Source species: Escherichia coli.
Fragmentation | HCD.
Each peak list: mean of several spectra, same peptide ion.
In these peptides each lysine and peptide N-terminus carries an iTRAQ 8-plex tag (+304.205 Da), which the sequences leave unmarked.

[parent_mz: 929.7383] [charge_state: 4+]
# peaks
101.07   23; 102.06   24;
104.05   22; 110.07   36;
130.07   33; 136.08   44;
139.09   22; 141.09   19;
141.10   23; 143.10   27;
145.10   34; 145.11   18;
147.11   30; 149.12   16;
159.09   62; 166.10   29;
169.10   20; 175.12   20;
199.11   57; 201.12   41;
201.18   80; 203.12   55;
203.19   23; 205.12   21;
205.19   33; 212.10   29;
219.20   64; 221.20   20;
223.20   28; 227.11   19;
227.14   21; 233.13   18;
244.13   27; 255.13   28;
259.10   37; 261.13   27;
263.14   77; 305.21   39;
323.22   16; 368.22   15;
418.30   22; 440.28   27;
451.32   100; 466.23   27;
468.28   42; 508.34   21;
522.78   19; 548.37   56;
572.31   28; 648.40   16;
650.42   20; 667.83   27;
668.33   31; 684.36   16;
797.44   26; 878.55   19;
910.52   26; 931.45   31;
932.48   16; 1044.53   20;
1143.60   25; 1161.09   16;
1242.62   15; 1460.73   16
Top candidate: YSELLLSELGQGTADWVPNFDGTLQEPK - tentative
Fragment assignments:
451.32: y1
548.37: y2
468.28: b1
684.36: b3
797.44: b4
910.52: b5
440.28: a1
101.07: imm Q
102.06: imm E
136.08: imm Y
159.09: imm W
305.21: intact tag